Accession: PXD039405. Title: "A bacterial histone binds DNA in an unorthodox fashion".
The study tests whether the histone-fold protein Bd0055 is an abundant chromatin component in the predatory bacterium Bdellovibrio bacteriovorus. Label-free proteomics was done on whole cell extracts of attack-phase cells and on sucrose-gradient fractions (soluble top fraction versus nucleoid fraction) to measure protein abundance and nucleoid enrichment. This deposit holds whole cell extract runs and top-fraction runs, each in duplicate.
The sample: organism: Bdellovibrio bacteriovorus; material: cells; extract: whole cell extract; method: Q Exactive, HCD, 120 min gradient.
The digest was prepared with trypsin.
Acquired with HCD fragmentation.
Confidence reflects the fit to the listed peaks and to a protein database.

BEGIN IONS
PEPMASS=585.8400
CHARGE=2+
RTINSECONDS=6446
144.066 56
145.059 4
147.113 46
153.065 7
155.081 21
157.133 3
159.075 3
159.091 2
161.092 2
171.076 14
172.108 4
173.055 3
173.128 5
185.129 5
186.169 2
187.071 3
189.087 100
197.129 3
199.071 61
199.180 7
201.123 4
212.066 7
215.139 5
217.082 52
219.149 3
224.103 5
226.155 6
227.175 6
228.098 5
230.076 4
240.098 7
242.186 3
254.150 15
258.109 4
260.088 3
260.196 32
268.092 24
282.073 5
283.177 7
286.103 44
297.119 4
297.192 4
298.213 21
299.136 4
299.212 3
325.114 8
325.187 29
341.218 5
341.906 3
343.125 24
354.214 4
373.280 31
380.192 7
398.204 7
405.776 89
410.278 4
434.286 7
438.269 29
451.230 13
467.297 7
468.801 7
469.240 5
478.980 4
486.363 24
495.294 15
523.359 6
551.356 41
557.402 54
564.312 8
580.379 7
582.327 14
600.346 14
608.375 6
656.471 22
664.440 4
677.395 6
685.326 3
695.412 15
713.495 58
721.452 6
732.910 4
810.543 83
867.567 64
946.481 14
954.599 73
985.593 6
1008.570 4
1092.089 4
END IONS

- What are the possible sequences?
  DTSGPGVAILIK
Confidence: confident, 99%

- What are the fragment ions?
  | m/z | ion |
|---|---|
| 145.059 | SG internal |
| 147.113 | y1 |
| 155.081 | GP internal |
| 157.133 | AI-CO internal |
| 185.129 | AI internal |
| 189.087 | a2 |
| 199.071 | b2-H2O |
| 199.180 | IL-CO internal |
| 217.082 | b2 |
| 227.175 | IL internal |
| 242.186 | y2-H2O |
| 254.150 | PGV internal |
| 260.196 | y2 |
| 286.103 | b3-H2O |
| 298.213 | AIL internal |
| 299.136 | SGPG internal |
| 325.187 | PGVA internal |
| 341.218 | GVAI internal |
| 343.125 | b4-H2O |
| 373.280 | y3 |
| 405.776 | y8²⁺ |
| 434.286 | y9²⁺ |
| 438.269 | PGVAI internal |
| 468.801 | y10-H2O²⁺ |
| 486.363 | y4 |
| 551.356 | PGVAIL internal |
| 557.402 | y5 |
| 656.471 | y6 |
| 713.495 | y7 |
| 810.543 | y8 |
| 867.567 | y9 |
| 954.599 | y10 |

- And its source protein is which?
  Putative K(+)-stimulated pyrophosphate-energized sodium pump (ppa, Q6MMC1, Bdellovibrio bacteriovorus), residues 659 to 670.

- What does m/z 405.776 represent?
  m/z 405.776 corresponds to y8²⁺, i.e. the last 8 residues (PGVAILIK), charge 2+.

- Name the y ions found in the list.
  y1, y2, y3, y4, y5, y6, y7, y8, y9 and y10.

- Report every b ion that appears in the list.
  b2.